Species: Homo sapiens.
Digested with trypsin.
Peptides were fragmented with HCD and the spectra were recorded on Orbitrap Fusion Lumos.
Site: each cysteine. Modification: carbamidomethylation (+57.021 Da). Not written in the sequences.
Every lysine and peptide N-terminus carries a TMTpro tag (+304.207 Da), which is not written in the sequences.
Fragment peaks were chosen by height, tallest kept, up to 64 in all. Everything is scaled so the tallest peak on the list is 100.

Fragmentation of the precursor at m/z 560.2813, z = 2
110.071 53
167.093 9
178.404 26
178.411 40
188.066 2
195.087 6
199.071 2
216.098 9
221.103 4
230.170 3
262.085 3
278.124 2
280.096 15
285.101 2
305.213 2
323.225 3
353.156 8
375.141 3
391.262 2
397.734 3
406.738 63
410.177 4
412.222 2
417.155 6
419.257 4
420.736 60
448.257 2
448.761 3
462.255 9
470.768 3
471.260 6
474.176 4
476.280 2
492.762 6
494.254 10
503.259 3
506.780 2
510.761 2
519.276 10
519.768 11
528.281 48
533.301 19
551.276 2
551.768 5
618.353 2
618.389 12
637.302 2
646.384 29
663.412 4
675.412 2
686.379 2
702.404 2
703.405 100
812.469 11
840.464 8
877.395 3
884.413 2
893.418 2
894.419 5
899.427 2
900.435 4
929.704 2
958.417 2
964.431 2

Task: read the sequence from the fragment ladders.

The precursor sits at m/z 560.2813 with charge 2+, so the neutral mass is 1118.548 Da.

y ladder (C-terminus first), start = water + proton (19.018):
y2 280.096: +261.078 = a gap that may be C(+57.02) + T, or M(+15.99) + N (this step gives no order)
y3 417.155: +137.059 = H
y4 474.176: +57.021 = G
What remains between the final y ion and the whole peptide (MH+)? 645.38 = a gap of unknown composition

b ladder (N-terminus first), start = proton (1.007):
b1 419.257: +418.250 = N with the terminal +304.21
b2 476.280: +57.023 = G
b3 533.301: +57.021 = G
b4 646.384: +113.083 = L/I
b5 703.405: +57.021 = G
b6 840.464: +137.059 = H
Gap from the last b ion to MH+ - H2O: 261.08 = a gap that may be C(+57.02) + T, or M(+15.99) + N (this step gives no order)

Result: NGGLGH<261.078>, incomplete where a mass is shown. Mass does not tell L from I, so L stands for either.

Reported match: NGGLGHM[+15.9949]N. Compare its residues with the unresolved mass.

The gap of 261.078 is M[+15.9949]N, calculated 261.078.
The whole peptide comes to 1118.546 Da, against 1118.548 measured.

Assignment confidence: 99%
What each peak is: 110.071 (Imm-H); 167.093 (internal GH-CO); 195.087 (internal GH); 216.098 (y(2)-CH4SO); 262.085 (y(2)-H2O); 280.096 (y(2)); 285.101 (internal HM[+15.9949]); 305.213 (cleaved tag); 353.156 (y(3)-CH4SO); 391.262 (a(1)); 410.177 (y(4)-CH4SO); 412.222 (b(6)-NH3²⁺); 417.155 (y(3)); 419.257 (b(1)); 420.736 (b(6)²⁺); 474.176 (y(4)); 476.280 (b(2)); 494.254 (b(7)²⁺); 528.281 (precursor-CH4SO²⁺); 533.301 (b(3)); 551.276 (precursor-H2O²⁺); 551.768 (precursor-NH3²⁺); 618.389 (a(4)); 637.302 (y(7)-CH4SO); 646.384 (b(4)); 675.412 (a(5)); 686.379 (b(5)-NH3); 703.405 (b(5)); 812.469 (a(6)); 840.464 (b(6))